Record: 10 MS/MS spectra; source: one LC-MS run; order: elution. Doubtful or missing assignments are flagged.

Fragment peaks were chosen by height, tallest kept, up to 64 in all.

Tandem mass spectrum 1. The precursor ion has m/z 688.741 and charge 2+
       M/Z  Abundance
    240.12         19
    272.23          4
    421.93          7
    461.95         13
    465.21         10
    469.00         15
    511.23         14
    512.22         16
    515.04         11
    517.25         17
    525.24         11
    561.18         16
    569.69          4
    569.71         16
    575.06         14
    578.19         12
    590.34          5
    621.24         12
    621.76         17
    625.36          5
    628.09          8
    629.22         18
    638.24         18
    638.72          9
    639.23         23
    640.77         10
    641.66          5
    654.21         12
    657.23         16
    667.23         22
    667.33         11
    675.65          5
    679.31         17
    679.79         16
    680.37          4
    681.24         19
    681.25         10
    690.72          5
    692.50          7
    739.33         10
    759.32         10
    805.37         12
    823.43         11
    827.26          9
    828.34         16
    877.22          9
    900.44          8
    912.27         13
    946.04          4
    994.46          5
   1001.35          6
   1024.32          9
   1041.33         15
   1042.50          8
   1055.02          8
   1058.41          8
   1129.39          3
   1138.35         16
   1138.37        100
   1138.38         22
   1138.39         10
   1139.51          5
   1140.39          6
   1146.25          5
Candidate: THPESC[+57.0215]SY[+79.9663]C[+57.0215]R, good, 90%
Annotation: 465.21 b4, 561.18 y8-NH3²⁺, 569.69 y8²⁺, 578.19 y3, 629.22 y9-H2O²⁺, 912.27 y6, 1024.32 b8-H2O, 1041.33 y7, 1138.37 y8

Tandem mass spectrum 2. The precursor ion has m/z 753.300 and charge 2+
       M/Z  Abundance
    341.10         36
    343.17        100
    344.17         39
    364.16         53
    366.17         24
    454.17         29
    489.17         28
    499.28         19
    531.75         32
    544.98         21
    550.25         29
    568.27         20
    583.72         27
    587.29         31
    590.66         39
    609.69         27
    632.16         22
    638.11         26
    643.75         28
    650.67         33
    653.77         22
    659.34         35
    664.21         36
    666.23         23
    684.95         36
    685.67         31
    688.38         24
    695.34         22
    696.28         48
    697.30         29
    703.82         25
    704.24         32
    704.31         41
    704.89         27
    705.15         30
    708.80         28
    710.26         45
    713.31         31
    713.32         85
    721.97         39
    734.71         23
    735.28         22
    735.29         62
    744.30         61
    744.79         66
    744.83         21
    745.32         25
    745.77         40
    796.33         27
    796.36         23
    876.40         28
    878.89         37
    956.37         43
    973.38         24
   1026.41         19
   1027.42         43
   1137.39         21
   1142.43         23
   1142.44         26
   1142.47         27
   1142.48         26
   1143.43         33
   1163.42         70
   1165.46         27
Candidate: GERPY[+79.9663]IC[+57.0215]ADC[+57.0215]GK, good, 90%
Annotation: 343.17 b3, 364.16 y3, 454.17 int PY[+79.9663]I, 666.23 b5-NH3, 704.31 precursor-H3PO4²⁺, 710.26 y6, 744.30 precursor-H2O²⁺, 744.79 precursor-NH3²⁺, 796.33 b6, 956.37 b7, 1027.42 b8, 1142.43 b9, 1163.42 y9

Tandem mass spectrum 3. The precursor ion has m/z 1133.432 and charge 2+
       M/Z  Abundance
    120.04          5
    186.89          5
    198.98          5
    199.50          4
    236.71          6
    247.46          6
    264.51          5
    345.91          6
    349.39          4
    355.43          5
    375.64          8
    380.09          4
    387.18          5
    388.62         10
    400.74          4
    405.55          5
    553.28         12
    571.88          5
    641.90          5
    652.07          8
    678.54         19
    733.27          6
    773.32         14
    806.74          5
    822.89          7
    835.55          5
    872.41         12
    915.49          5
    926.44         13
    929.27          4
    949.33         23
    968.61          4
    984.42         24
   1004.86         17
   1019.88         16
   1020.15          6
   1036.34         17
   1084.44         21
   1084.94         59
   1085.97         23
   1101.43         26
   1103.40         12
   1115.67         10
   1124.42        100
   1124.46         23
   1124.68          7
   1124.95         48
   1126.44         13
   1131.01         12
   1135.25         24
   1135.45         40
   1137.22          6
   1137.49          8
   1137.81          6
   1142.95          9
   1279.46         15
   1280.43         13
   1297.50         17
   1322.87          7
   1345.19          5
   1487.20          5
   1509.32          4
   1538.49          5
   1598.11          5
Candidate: EKQEEEVDY[+79.9663]ESEEEEER, good, 85%
Annotation: 773.32 b6, 872.41 b7, 1004.86 y15²⁺, 1084.44 precursor-H3PO4²⁺, 1124.42 precursor-H2O²⁺, 1279.46 y9

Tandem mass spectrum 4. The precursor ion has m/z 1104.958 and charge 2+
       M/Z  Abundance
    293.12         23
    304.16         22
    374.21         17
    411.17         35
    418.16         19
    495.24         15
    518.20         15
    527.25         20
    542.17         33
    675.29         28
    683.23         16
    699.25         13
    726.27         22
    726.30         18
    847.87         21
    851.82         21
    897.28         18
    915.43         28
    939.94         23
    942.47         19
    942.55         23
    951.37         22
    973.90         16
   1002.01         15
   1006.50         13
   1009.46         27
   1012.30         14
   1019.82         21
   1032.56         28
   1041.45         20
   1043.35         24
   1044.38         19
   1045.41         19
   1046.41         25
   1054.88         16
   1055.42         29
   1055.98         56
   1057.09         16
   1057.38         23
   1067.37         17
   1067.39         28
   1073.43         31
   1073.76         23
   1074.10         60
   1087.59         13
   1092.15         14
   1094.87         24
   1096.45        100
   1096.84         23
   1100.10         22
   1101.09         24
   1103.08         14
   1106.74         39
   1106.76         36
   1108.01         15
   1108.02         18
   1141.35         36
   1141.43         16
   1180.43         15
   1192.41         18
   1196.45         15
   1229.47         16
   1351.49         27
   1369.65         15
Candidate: QSDGQTGSPQNSNSSFSSS[+79.9663]VK, speculative, 15%; QSDGQTGSPQNSNSSFSS[+79.9663]SVK, speculative, 15%; QSDGQTGS[+79.9663]PQNSNSSFSSSVK, speculative, 10%; QSDGQTGSPQNSNSSFS[+79.9663]SSVK, speculative, 10%
Same sequence; the site is what is uncertain.
Annotation (top candidate): 1055.98 precursor-H3PO4²⁺, 1096.45 precursor-NH3²⁺

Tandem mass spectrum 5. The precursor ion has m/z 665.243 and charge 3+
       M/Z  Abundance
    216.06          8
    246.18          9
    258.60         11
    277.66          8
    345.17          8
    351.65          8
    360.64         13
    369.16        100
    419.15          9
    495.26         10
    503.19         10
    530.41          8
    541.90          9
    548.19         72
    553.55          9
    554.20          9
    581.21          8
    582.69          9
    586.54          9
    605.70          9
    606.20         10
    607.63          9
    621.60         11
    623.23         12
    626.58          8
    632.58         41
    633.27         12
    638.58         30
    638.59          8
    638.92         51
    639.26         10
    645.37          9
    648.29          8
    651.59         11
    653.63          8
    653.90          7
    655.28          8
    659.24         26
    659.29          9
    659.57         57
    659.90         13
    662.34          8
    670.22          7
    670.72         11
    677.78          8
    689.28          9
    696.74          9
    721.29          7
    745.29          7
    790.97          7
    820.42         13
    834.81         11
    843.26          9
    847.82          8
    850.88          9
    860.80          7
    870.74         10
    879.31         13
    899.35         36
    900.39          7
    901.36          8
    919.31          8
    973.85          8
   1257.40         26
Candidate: GYDRYEDY[+79.9663]DYRY[+79.9663]R, tentative, 50%; GYDRYEDY[+79.9663]DY[+79.9663]RYR, tentative, 40%
Same sequence; the site is what is uncertain.
Annotation (top candidate): 369.16 y4²⁺, 548.19 y6²⁺, 605.70 y7²⁺, 632.58 precursor-H3PO4³⁺, 655.28 b5, 659.24 precursor-H2O³⁺, 659.57 precursor-NH3³⁺, 670.22 y8²⁺, 670.72 y8²⁺+i, 899.35 b7, 1257.40 b9

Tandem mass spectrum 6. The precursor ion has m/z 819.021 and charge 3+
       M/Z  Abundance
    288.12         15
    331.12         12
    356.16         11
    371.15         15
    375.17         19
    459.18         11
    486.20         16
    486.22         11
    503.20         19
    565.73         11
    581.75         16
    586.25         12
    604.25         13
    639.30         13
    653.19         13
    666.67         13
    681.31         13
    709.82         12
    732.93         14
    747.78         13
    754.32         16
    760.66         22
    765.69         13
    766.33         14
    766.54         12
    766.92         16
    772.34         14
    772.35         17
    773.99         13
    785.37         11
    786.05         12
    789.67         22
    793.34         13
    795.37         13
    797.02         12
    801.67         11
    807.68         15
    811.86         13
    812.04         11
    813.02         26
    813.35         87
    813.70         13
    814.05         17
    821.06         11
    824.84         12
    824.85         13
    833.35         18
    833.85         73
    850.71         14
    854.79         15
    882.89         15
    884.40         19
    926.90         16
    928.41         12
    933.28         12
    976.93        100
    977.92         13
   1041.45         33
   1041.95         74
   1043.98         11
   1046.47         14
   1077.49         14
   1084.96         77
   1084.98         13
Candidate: ASQSETSVC[+57.0215]SGSLDGVEY[+79.9663]SQRK, good, 90%
Annotation: 356.16 b4-H2O, 486.22 y7-H2O²⁺, 503.20 b5, 586.25 b6-H2O, 604.25 b6, 681.31 y11²⁺, 709.82 y12²⁺, 766.33 y20³⁺, 772.34 b8-H2O, 813.02 precursor-H2O³⁺, 813.35 precursor-NH3³⁺, 824.84 y14-NH3²⁺, 833.35 y14²⁺, 882.89 y15²⁺, 976.93 y17²⁺, 1041.45 y18²⁺, 1041.95 y18²⁺+i, 1046.47 y8, 1084.96 y19²⁺

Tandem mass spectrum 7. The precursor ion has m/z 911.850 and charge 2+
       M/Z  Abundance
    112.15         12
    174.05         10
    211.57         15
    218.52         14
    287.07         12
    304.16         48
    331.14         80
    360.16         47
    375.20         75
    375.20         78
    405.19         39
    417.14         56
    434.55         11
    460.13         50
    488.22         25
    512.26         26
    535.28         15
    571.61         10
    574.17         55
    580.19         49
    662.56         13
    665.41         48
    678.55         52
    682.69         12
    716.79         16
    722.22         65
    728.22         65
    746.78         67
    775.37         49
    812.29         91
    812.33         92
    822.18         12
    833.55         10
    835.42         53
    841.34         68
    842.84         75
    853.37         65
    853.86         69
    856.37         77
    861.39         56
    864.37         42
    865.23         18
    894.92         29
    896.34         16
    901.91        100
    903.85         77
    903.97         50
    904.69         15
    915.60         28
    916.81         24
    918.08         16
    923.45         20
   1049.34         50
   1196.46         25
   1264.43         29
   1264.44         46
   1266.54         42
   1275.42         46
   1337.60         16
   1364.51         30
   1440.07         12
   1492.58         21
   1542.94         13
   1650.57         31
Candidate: AQMEVY[+79.9663]C[+57.0215]SDFHAER, firm, 99%
Annotation: 304.16 y2, 331.14 b3, 360.16 int MEV, 375.20 y3, 488.22 int QMEV, 512.26 y4, 746.78 y11²⁺, 812.29 y12²⁺, 861.39 y7, 1049.34 b8, 1264.44 y9, 1492.58 y11

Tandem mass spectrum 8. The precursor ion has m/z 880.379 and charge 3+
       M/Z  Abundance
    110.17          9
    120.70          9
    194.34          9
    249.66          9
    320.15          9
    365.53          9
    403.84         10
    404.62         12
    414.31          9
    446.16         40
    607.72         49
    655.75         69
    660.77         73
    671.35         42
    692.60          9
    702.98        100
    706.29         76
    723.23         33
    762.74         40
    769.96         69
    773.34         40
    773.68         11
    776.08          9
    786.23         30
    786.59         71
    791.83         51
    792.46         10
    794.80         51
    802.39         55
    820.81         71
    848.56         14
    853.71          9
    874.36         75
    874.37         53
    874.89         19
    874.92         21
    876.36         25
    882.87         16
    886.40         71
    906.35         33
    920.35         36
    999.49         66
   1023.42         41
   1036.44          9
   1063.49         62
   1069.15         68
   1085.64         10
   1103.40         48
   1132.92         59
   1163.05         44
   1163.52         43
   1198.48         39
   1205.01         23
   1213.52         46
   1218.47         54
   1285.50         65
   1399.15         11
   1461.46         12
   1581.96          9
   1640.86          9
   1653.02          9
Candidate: NTDY[+79.9663]TELHQQNTDLIY[+79.9663]QTGPK, fair, 75%; NTDY[+79.9663]TELHQQNTDLIYQT[+79.9663]GPK, speculative, 10%
Same sequence; the site is what is uncertain.
Annotation (top candidate): 655.75 b10²⁺, 773.34 y6, 786.23 b6-H2O, 820.81 b13²⁺, 874.37 precursor-H2O³⁺, 886.40 y7, 999.49 y8, 1198.48 b19²⁺

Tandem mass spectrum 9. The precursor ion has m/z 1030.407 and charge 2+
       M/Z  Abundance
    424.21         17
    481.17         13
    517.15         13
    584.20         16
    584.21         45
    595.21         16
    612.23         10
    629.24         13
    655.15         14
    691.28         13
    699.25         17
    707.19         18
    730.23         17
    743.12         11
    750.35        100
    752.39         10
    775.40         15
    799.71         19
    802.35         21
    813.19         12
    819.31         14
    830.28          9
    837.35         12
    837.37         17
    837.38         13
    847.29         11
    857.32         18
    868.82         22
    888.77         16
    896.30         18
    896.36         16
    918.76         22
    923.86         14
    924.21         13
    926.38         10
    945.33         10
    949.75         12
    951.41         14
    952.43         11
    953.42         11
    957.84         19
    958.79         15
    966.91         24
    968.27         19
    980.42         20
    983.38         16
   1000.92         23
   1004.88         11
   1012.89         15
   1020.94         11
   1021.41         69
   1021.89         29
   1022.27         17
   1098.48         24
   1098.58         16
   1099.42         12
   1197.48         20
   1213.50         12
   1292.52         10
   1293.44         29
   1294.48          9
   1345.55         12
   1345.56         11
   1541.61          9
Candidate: QSY[+79.9663]GLSMDFNSPNDYNK, tentative, 55%; QSYGLS[+79.9663]MDFNSPNDYNK, speculative, 25%; QS[+79.9663]YGLSMDFNSPNDYNK, speculative, 10%
Same sequence; the site is what is uncertain.
Annotation (top candidate): 424.21 y3, 629.24 b5, 750.35 y6, 830.28 b7-NH3, 837.37 y7, 847.29 b7, 951.41 y8, 1021.41 precursor-H2O²⁺, 1021.89 precursor-NH3²⁺, 1098.48 y9, 1213.50 y10, 1293.44 b11-NH3

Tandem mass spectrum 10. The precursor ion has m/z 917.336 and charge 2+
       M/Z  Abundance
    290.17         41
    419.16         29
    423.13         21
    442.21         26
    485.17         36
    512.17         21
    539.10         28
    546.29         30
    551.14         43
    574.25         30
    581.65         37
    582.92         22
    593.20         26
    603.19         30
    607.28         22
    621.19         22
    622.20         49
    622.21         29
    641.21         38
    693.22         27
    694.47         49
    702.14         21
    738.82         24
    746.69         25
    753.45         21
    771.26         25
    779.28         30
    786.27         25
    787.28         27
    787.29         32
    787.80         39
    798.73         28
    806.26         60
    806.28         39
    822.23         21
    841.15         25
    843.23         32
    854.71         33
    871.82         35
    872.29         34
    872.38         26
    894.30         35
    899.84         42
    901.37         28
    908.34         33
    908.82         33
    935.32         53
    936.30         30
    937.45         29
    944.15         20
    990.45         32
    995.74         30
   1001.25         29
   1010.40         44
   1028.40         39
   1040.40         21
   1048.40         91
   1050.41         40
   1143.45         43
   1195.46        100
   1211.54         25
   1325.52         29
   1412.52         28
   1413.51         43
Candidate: DFC[+57.0215]SEFLENC[+57.0215]Y[+79.9663]NR, good, 90%
Annotation: 423.13 b3, 621.19 b5-H2O, 786.27 b6, 806.26 y5, 908.34 precursor-H2O²⁺, 908.82 precursor-NH3²⁺, 935.32 y6, 1010.40 b8-H2O, 1028.40 b8, 1048.40 y7, 1195.46 y8

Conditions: Sampled organism(s): Homo sapiens. Experimental condition: strain: HEK293T; material: cell lysate; extract: TiO2 phosphopeptide enrichment. Digestion was done with trypsin.